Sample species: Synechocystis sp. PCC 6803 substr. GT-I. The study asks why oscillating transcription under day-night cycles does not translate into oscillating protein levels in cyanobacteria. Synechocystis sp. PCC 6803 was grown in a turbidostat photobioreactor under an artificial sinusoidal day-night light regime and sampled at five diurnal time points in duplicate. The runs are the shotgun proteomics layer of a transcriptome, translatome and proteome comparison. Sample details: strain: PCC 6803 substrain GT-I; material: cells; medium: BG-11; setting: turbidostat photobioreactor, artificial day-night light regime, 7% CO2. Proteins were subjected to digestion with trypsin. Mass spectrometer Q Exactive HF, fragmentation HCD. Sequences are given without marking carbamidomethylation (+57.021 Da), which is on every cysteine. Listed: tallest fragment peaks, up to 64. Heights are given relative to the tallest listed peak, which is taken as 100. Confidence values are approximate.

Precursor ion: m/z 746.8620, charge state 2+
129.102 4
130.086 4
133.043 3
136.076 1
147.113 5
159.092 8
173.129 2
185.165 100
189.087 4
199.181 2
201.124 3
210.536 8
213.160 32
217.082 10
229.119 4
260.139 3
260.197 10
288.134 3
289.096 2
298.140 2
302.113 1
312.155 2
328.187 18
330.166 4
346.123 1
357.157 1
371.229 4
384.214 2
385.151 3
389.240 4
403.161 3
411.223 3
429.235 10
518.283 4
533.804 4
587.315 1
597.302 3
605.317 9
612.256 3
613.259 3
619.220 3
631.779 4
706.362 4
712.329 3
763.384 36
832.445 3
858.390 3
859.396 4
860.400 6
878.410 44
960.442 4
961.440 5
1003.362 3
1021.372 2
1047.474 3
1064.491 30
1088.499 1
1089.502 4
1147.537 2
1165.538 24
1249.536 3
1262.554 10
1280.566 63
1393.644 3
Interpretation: VIDTWN(+0.98)GTSEELK (99%)
PTMs: deamidation on N6 | Matched intensity: 88% | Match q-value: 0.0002 | Protein match: DNA-directed RNA polymerase subunit beta' (rpoC2, P73334) | Taxon: Synechocystis sp. | Observed mass: 1491.709 Da
Annotation:
129.102 4 y1-H2O
130.086 4 y1-NH3
133.043 3 unknown
136.076 1 unknown
147.113 5 y1
159.092 8 imm W
173.129 2 unknown
185.165 100 a2
189.087 4 internal TS
199.181 2 unknown
201.124 3 internal ID-CO
210.536 8 unknown
213.160 32 b2
217.082 10 internal DT
229.119 4 internal ID
260.139 3 internal TW-CO
260.197 10 y2
288.134 3 internal TW
289.096 2 unknown
298.140 2 unknown
302.113 1 internal WN(+0.98)
312.155 2 internal IDT-H2O
328.187 18 b3
330.166 4 internal IDT
346.123 1 internal SEE
357.157 1 unknown
371.229 4 y3-H2O
384.214 2 unknown
385.151 3 internal DTW-H2O
389.240 4 y3
403.161 3 internal DTW
411.223 3 b4-H2O
429.235 10 b4
518.283 4 y4
533.804 4 unknown
587.315 1 unknown
597.302 3 b5-H2O
605.317 9 y5
612.256 3 unknown
613.259 3 unknown
619.220 3 unknown
631.779 4 y11-H2O++
706.362 4 y6
712.329 3 b6-H2O
763.384 36 y7
832.445 3 unknown
858.390 3 unknown
859.396 4 unknown
860.400 6 y8-H2O
878.410 44 y8
960.442 4 unknown
961.440 5 unknown
1003.362 3 unknown
1021.372 2 unknown
1047.474 3 y9-NH3
1064.491 30 y9
1088.499 1 unknown
1089.502 4 unknown
1147.537 2 y10-H2O
1165.538 24 y10
1249.536 3 unknown
1262.554 10 y11-H2O
1280.566 63 y11
1393.644 3 y12